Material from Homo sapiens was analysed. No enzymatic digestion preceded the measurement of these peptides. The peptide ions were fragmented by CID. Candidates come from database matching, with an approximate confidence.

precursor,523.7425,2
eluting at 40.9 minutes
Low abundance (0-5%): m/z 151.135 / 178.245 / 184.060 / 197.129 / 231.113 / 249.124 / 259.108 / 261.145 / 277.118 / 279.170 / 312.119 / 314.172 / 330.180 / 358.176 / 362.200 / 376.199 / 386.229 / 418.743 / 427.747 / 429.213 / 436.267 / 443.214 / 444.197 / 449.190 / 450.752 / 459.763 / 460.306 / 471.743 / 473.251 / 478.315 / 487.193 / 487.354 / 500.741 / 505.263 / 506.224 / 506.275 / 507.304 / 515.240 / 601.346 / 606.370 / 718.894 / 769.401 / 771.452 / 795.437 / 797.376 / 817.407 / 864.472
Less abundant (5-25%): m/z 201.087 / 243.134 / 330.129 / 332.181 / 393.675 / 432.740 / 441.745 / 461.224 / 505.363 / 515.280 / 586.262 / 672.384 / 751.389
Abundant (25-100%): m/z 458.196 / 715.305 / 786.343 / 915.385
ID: HYDAVEAEL
Est. probability: 0.99
Next best: nothing close
Mods: none
Formula: C46H67N11O17
Mass error: -1.1 ppm
Matched intensity: 72%
Backbone bonds with an ion: 5 of 8
Order taken from the database: H1-A4
Fragment annotation: b8²⁺ = 458.196 | b8 = 915.385 | b7 = 786.343 | b6 = 715.305 | b5 = 586.262 | b7²⁺ = 393.675 | y4 = 461.224 | y2-H2O = 243.134 | internal-EA = 201.087 | internal-EAE = 330.129 | y3 = 332.181 | y2 = 261.145 | internal-EAE-H2O = 312.119 | y4-H2O = 443.214 | b8-H2O²⁺ = 449.190 | b4 = 487.193 | y3-H2O = 314.172